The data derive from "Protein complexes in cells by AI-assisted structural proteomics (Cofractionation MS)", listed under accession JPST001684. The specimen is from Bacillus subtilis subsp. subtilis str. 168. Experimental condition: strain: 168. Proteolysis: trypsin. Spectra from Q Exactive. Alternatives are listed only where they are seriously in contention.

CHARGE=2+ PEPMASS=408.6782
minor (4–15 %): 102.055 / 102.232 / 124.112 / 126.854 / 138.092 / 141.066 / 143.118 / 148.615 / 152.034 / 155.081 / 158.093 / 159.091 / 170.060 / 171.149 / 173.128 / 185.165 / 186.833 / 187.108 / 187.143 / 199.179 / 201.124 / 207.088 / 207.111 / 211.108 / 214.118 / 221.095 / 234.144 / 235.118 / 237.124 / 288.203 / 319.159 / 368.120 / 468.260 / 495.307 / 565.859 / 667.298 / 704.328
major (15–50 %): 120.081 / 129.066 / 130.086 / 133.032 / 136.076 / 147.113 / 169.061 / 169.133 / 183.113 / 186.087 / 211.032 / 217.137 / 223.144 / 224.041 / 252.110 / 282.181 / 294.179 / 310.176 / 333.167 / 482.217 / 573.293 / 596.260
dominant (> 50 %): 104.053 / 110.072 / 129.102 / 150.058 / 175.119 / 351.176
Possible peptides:
1. HNVMNAM	fairly confident, 95%
Calculated mass: 815.3418 Da
Mass error: +0.0 ppm
Intensity explained: 33%
Source protein: UDP-N-acetylmuramoyl-tripeptide--D-alanyl-D-alanine ligase (murF, P96613)
Species: Bacillus subtilis
Measured neutral mass: 815.342 Da
Order taken from the database: H1-N2
Peak labels: M immonium (104.053), H immonium (110.072), y(1) (150.058), y(2) (221.095), b(2) (252.110), b(3)-H2O (333.167), b(3) (351.176), b(4) (482.217), b(5) (596.260), b(6) (667.298)